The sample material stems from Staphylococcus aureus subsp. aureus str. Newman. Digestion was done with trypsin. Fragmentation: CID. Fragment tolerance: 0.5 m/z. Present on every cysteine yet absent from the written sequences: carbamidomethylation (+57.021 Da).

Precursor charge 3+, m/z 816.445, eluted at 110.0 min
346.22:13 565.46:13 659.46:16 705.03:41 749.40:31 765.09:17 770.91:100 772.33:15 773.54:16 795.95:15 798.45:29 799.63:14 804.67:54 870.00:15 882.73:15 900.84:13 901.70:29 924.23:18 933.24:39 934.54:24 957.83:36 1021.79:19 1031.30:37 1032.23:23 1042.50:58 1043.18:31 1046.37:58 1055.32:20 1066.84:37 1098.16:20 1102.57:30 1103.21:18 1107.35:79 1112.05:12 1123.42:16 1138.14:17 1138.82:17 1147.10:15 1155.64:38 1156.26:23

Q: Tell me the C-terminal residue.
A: That is lysine (K).

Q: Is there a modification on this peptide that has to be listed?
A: Yes: a heavy SILAC label on R10 and a heavy SILAC label on K21.

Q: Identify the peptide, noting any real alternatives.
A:
* HPETDEIIIR[Label:13C(6)15N(4)]PDELITPEIAK[Label:13C(6)15N(2)] - 0.99

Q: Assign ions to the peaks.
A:
ion	m/z
y5	565.46
y9	1021.79
y15^2	870.00
y16^2	934.54
y18^2	1042.50
y19^2	1107.35
y20^2	1155.64
y20^3	770.91
b18^2	1055.32
b19^2	1112.05
y19-H2O^2	1098.16
b12-H2O^2	705.03
b15-H2O^2	882.73
b16-H2O^2	933.24
b19-H2O^2	1102.57
b20-H2O^2	1138.14
b3-H2O or b6-H2O^2	346.22

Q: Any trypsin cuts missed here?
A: There are none.

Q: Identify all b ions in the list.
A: b18 and b19.

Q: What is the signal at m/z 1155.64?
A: That peak, m/z 1155.64, is y20^2: the last 20 residues (PETDEIIIRPDELITPEIAK), charge 2+.

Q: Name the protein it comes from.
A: DNA-directed RNA polymerase subunit beta' (rpoC, P0C1T4), residues 858 to 878 (not unique: other genes encoding it, 1).